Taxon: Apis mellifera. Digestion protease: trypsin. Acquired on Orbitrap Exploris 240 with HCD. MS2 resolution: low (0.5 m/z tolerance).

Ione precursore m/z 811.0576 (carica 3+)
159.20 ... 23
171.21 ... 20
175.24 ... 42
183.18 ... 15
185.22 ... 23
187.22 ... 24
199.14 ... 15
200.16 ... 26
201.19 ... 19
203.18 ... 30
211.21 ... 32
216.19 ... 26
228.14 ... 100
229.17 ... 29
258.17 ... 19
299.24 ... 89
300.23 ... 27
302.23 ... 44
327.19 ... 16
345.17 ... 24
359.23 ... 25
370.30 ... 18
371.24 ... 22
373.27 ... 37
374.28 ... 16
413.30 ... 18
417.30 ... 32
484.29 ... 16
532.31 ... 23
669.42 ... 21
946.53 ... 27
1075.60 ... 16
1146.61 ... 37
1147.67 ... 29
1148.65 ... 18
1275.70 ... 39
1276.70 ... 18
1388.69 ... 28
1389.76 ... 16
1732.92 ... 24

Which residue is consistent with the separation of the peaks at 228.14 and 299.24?
The separation is 71.10, consistent with alanine (A) at residue mass 71.04.

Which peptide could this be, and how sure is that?
VQAVMAVSQELEAENYHDIER
Match confidence: confident, 99%

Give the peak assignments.
175.24  y_1
200.16  a_2
211.21  b_2-NH3
228.14  b_2
299.24  b_3
370.30  a_4
417.30  y_3
532.31  y_4
669.42  y_5
946.53  y_7
1075.60  y_8
1146.61  y_9
1147.67  y_9 M+1
1275.70  y_10
1276.70  y_10 M+1
1388.69  y_11
1389.76  y_11 M+1
1732.92  y_14

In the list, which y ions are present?
y1, y3, y4, y5, y7, y8, y9, y10, y11 and y14.

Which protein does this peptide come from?
Spectrin beta chain (LOC411744, A0A7M7GUT9), residues 474 to 494; it is shared, with other genes numbering 1.